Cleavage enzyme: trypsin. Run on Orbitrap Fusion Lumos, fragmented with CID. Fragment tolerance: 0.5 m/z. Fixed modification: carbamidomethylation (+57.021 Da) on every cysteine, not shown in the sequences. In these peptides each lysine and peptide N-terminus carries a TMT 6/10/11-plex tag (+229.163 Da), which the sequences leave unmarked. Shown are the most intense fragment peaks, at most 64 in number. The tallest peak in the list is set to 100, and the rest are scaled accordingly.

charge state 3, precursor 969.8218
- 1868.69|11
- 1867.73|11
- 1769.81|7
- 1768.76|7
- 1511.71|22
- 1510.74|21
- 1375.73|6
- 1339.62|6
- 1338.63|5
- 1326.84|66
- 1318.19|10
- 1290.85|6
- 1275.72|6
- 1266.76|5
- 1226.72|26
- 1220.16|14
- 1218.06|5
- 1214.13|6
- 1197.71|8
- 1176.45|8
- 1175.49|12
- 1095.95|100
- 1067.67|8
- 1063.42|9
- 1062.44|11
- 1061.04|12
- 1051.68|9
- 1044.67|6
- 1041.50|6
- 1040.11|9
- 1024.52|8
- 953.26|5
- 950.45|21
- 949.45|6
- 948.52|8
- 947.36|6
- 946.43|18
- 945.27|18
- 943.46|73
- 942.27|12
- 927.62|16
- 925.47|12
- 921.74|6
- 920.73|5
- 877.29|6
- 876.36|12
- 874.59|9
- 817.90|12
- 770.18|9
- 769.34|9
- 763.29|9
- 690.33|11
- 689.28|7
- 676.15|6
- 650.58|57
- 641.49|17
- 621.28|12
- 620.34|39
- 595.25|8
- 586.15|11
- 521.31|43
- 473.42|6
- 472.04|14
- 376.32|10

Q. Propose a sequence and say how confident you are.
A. EGPYSISVLYGDEEVPRS(ph)PFK (near certain)

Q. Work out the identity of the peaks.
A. 376.32 -> y1, 620.34 -> y3, 943.46 -> y5, 676.15 -> b4, 763.29 -> b5, 876.36 -> b6, 1062.44 -> b8, 1175.49 -> b9, 1338.63 -> b10, 1510.74 -> b12, 1768.76 -> b14, 1867.73 -> b15, 1061.04 -> b17^2+, 769.34 -> y4-18, 1041.50 -> y7-98, 650.58 -> y9-98^2+, 874.59 -> y13-98^2+, 1024.52 -> y16-98^2+, 1067.67 -> y17-98^2+, 1197.71 -> y19-98^2+, 946.43 -> b7-17, 1095.95 -> b18-98^2+, 1218.06 -> b20-98^2+, 817.90 -> y12-98^2+ or y20-98^3+, 925.47 -> b15-18^2+ or y5-18, 621.28 -> y3 isotope, 877.29 -> b6 isotope, 947.36 -> b7-17 isotope, 1063.42 -> b8 isotope, 1176.45 -> b9 isotope, 1511.71 -> b12 isotope, 1769.81 -> b14 isotope, 1868.69 -> b15 isotope

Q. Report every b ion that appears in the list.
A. b4, b5, b6, b8, b9, b10, b12, b14, b15 and b17.